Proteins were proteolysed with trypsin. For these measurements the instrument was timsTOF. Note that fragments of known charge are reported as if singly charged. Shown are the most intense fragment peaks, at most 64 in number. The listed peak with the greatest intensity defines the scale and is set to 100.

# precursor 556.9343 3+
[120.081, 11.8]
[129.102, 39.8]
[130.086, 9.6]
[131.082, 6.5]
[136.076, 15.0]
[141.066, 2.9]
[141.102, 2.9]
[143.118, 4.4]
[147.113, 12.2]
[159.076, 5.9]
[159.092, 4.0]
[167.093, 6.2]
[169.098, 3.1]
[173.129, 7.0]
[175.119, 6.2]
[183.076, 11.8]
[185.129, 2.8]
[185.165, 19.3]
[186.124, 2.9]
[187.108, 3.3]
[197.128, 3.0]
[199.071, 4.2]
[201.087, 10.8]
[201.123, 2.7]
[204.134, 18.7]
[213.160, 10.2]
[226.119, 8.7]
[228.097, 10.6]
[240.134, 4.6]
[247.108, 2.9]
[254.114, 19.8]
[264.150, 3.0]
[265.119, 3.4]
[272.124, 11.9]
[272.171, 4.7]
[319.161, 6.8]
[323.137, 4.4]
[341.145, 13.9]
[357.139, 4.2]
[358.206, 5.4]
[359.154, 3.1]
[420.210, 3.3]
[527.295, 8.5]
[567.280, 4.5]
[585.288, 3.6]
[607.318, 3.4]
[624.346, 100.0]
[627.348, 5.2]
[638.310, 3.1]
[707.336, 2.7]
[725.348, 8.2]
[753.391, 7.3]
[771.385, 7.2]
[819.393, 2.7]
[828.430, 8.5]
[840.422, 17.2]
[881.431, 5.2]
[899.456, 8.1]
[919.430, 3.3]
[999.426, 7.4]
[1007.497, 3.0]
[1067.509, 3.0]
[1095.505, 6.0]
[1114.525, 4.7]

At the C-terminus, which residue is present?
K = lysine.

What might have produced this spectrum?
KEYDTIGHSAFTN(+0.98)GK (99%)

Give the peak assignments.
y1 147.113
y2 204.134
y3 319.161
y4 420.210
y5 567.280
y6 638.310
y7 725.348
y9 919.430
y1-H2O 129.102
y1-NH3 130.086
y2-H2O 186.124
y2-NH3 187.108
y7-H2O 707.336
b2-H2O 240.134
immonium F 120.081
immonium Y 136.076

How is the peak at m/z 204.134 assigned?
Assignment for m/z 204.134: y2, i.e. the last 2 residues (GK), charge 1+.

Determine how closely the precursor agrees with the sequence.
The calculated value is m/z 556.9336, and the resulting error is +1.2 ppm.

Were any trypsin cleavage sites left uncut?
Yes, 1: after K1.